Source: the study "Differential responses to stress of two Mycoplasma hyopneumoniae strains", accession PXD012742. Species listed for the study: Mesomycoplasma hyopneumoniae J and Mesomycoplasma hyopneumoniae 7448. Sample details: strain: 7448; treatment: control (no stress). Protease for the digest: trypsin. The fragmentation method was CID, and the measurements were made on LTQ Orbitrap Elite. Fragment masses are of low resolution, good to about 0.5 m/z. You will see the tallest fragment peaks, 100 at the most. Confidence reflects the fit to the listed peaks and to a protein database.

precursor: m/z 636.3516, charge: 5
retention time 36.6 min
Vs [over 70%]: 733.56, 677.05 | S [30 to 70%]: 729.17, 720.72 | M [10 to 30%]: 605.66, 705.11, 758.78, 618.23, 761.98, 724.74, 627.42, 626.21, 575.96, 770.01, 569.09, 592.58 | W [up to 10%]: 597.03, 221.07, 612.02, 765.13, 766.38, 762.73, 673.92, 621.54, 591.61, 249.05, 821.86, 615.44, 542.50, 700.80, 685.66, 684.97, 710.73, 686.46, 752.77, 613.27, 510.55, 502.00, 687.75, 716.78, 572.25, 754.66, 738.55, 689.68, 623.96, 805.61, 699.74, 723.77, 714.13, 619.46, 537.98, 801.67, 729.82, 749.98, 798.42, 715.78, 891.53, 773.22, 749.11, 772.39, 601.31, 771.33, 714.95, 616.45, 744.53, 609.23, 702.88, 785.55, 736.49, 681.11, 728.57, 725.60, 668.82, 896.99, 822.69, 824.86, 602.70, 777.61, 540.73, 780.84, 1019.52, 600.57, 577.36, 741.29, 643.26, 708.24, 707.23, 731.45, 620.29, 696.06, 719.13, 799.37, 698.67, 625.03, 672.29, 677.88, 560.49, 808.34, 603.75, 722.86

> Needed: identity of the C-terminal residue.
R, that is, arginine.

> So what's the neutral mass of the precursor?
Mass (neutral) 3176.722 Da, computed as (m/z − 1.00728) × 5.

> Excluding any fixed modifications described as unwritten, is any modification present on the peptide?
No modifications to list.

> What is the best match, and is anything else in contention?
TFIKDGDQNMTIYKPDKVLGKVAVEVLR
Assignment confidence: 99%

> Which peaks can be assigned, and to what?
a2 221.07, b2 249.05, b10^2 575.96, y16^3 605.66, y5 615.44, b11^2 626.21, y18^3 677.05, y19^3 720.72, y20^3 758.78, y14^2 761.98, y7 785.55, b9 1019.52

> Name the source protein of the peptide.
46 kDa surface antigen (p46, P0C0J8, Mesomycoplasma hyopneumoniae), residues 328 to 355.